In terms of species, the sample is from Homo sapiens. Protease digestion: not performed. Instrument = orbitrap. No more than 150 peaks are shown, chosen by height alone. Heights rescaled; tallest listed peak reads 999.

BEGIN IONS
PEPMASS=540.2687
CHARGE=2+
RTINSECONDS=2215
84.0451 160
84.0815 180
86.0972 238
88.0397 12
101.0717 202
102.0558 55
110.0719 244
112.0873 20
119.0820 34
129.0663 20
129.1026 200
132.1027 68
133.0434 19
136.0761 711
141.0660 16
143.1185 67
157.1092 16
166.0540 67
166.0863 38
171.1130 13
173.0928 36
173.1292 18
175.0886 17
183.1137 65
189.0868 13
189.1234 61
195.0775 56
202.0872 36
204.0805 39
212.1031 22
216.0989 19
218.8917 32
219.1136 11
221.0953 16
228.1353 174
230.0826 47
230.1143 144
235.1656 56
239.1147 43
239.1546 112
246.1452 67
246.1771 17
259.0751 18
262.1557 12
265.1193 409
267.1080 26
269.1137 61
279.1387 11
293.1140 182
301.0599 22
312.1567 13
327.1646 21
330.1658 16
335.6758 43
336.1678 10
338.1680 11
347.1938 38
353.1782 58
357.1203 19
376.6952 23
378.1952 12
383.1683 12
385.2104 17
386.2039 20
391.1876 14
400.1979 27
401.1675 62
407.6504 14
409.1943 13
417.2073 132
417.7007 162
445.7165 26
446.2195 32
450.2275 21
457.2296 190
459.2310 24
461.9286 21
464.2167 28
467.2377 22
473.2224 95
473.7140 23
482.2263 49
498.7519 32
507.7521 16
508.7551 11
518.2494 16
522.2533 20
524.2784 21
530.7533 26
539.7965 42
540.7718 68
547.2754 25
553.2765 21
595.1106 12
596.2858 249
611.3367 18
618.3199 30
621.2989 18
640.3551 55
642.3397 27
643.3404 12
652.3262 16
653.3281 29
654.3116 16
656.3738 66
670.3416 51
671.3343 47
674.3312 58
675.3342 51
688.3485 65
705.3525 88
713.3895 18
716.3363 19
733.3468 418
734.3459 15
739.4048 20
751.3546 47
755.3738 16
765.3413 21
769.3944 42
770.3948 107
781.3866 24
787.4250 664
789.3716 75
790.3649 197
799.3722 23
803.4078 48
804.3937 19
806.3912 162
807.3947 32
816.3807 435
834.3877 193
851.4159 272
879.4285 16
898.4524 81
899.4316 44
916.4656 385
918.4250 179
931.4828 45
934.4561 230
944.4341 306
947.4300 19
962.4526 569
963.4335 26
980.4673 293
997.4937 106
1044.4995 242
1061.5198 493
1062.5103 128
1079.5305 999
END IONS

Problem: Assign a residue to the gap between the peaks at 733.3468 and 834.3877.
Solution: The distance between the peaks is 101.0409, which fits the residue mass of threonine (T), 101.0477.

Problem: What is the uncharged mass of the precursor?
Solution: Computed: 1078.523 Da. Method: (m/z − 1.00728) × 2.

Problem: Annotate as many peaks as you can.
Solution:
y2: 246.1452
y3: 347.1938
y5: 640.3551
y6: 787.4250
y7: 916.4656
b2: 293.1140
b4: 596.2858
b5: 733.3468
b6: 834.3877
b6^2+: 417.7007
b7: 962.4526
y2-18: 228.1353
y3-17: 330.1658
y6-17: 770.3948
y6-18^2+: 385.2104
y7-18: 898.4524
y7-17^2+: 450.2275
b6-18: 816.3807
b7-18: 944.4341
a2: 265.1193
a5: 705.3525
a7: 934.4561
p: 1079.5305
internal-TQ-18: 212.1031
internal-TQ: 230.1143
internal-HT: 239.1147
imm. E-18: 84.0451
imm. Q: 101.0717
imm. E: 102.0558
imm. H: 110.0719
imm. R-17: 112.0873
imm. Y: 136.0761
b5 13C: 734.3459

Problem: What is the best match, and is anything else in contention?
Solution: YEFRHTQV
P(correct): 99%

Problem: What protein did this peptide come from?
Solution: DALR anticodon-binding domain-containing protein 3 (DALRD3, Q5D0E6), residues 333 to 340.

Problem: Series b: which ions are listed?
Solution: b2, b4, b5, b6 and b7.

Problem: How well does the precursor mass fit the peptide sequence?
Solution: Theory gives m/z 540.2671; the error is then +3.0 ppm.

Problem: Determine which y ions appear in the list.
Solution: y2, y3, y5, y6 and y7.